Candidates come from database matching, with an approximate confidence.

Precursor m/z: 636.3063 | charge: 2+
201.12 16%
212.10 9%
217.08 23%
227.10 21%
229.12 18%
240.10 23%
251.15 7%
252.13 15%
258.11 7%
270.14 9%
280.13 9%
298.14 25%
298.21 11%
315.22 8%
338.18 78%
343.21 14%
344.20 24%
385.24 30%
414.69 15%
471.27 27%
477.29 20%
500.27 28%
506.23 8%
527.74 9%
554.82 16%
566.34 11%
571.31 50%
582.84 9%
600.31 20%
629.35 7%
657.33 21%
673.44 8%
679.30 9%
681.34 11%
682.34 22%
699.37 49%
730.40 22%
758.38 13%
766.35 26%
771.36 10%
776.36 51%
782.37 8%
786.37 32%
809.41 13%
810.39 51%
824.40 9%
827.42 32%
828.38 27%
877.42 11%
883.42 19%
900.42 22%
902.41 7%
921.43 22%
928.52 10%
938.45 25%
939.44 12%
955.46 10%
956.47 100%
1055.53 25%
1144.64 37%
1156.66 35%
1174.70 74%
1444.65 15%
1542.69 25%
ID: ESVEQQADSFK[Label:2H(4)] (prob. 99%)
Mods: a SILAC label on K11; Calculated mass: 1270.5979 Da; Error: +0.1 ppm; Share of listed intensity explained: 35%; Protein: Dynamin-like GTPase OPA1, mitochondrial (OPA1, O60313); Location: 558-568; Organism: Homo sapiens; Stretches of unproven order: E1-S2, F10-K11
Annotated peaks:
- y8, 956.47
- y7-NH3, 810.39
- y5, 571.31
- y6, 699.37
- y7, 827.42
- y3, 385.24
- y4, 500.27
- y9, 1055.53
- b3-H2O, 298.14
- y8-H2O, 938.45
- b2, 217.08
- y6-NH3, 682.34
- y7-H2O, 809.41
- y8-NH3, 939.44
- y2, 298.21

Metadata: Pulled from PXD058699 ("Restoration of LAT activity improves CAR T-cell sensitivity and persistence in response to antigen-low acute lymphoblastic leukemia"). Sample: Homo sapiens. The protease here was trypsin. Acquisition instrument: Q Exactive HF-X. The software merged each recognised isotope cluster into one peak at charge 1.